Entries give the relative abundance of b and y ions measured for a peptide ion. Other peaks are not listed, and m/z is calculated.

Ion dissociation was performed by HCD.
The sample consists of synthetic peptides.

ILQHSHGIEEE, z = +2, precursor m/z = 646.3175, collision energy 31
148.060=46.9 [y1]
227.175=34.4 [b2]
277.103=25.0 [y2]
355.234=12.5 [b3]
358.696=3.1 [b6^2]
387.206=31.2 [b7^2]
406.146=15.6 [y3]
443.748=31.2 [b8^2]
492.293=9.4 [b4]
508.270=100.0 [b9^2]
533.233=15.6 [y9^2]
572.791=100.0 [b10^2]
579.325=6.2 [b5]
589.775=34.4 [y10^2]
713.310=15.6 [y6]
716.384=18.8 [b6]
773.405=31.2 [b7]
800.342=21.9 [y7]
886.489=43.8 [b8]
937.401=46.9 [y8]
1015.532=37.5 [b9]
1065.460=21.9 [y9]
1144.575=9.4 [b10]
1178.544=15.6 [y10]

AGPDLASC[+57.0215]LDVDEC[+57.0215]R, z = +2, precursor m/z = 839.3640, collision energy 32
175.119=6.0 [y1]
226.119=4.0 [b3]
335.150=16.0 [y2]
341.146=25.0 [b4]
454.230=18.0 [b5]
464.192=25.0 [y3]
525.267=9.0 [b6]
579.219=18.0 [y4]
612.299=2.0 [b7]
678.288=26.0 [y5]
772.329=2.0 [b8]
775.335=15.0 [y13^2]
793.315=25.0 [y6]
803.845=2.0 [y14^2]
906.399=21.0 [y7]
1000.440=1.0 [b10]
1066.429=30.0 [y8]
1153.461=100.0 [y9]
1224.498=84.0 [y10]
1337.582=15.0 [y11]
1452.609=7.0 [y12]

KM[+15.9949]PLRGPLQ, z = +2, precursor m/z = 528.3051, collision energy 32
147.076=13.0 [y1]
276.138=11.0 [b2]
390.740=5.0 [y7^2]
414.235=1.0 [y4]
455.271=2.0 [b8^2]
464.258=2.0 [y8^2]
570.336=3.0 [y5]
683.420=2.0 [y6]
699.397=1.0 [b6]
780.473=100.0 [y7]
796.450=2.0 [b7]
909.534=3.0 [b8]
927.508=10.0 [y8]

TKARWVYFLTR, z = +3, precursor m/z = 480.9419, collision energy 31
175.119=9.0 [y1]
230.150=3.0 [b2]
268.663=1.0 [y4^2]
276.167=6.0 [y2]
322.187=2.0 [b5^2]
350.195=2.0 [y5^2]
371.722=7.0 [b6^2]
389.251=20.0 [y3]
453.253=5.0 [b7^2]
457.288=1.0 [b4]
526.787=1.0 [b8^2]
536.319=33.0 [y4]
570.819=3.0 [y8^2]
583.329=1.0 [b9^2]
606.338=100.0 [y9^2]
643.367=2.0 [b5]
670.385=17.0 [y10^2]
699.382=24.0 [y5]
742.436=8.0 [b6]
798.451=3.0 [y6]
905.499=3.0 [b7]
984.530=3.0 [y7]

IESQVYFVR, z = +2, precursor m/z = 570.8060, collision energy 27
175.119=5.0 [y1]
243.134=51.0 [b2]
274.187=4.0 [y2]
330.166=5.0 [b3]
421.256=12.0 [y3]
449.743=3.0 [y7^2]
458.225=4.0 [b4]
557.293=3.0 [b5]
584.319=39.0 [y4]
683.388=29.0 [y5]
811.446=12.0 [y6]
898.478=100.0 [y7]
1027.521=21.0 [y8]

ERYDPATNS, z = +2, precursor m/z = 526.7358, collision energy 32
106.050=3.0 [y1]
220.093=16.0 [y2]
321.140=5.0 [y3]
417.193=7.0 [b7^2]
564.241=100.0 [b4]
661.294=17.0 [b5]
732.331=65.0 [b6]
833.379=27.0 [b7]

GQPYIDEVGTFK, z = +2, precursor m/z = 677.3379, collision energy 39
147.113=32.5 [y1]
186.087=87.5 [b2]
283.140=5.0 [b3]
294.181=57.5 [y2]
395.229=27.5 [y3]
452.250=100.0 [y4]
551.319=67.5 [y5]
584.798=7.5 [y10^2]
680.361=47.5 [y6]
795.388=92.5 [y7]
908.472=95.0 [y8]
1071.536=52.5 [y9]
1168.589=35.0 [y10]

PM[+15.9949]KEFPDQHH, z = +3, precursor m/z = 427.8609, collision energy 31
156.077=100.0 [y1]
245.095=19.0 [b2]
251.620=2.0 [b4^2]
293.136=10.0 [y2]
317.141=49.0 [y5^2]
325.154=15.0 [b5^2]
373.190=10.0 [b3]
373.681=3.0 [b6^2]
390.675=4.0 [y6^2]
421.194=14.0 [y3]
431.194=6.0 [b7^2]
502.233=17.0 [b4]
519.244=8.0 [y8^2]
536.221=35.0 [y4]
563.753=7.0 [b9^2]
592.761=6.0 [y9^2]
633.274=51.0 [y5]
649.301=10.0 [b5]
780.342=6.0 [y6]
861.381=2.0 [b7]
909.385=3.0 [y7]
989.440=4.0 [b8]

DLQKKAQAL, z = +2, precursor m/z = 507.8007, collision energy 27
132.102=13.5 [y1]
203.139=33.8 [y2]
229.118=56.7 [b2]
331.198=8.1 [y3]
357.177=27.0 [b3]
393.745=54.1 [y7^2]
402.235=4.1 [y4]
406.735=14.9 [b7^2]
442.253=43.2 [b8^2]
450.287=100.0 [y8^2]
530.330=37.8 [y5]
613.367=10.8 [b5]
658.425=81.1 [y6]
684.404=18.9 [b6]
786.483=51.4 [y7]
812.462=29.7 [b7]
883.500=4.1 [b8]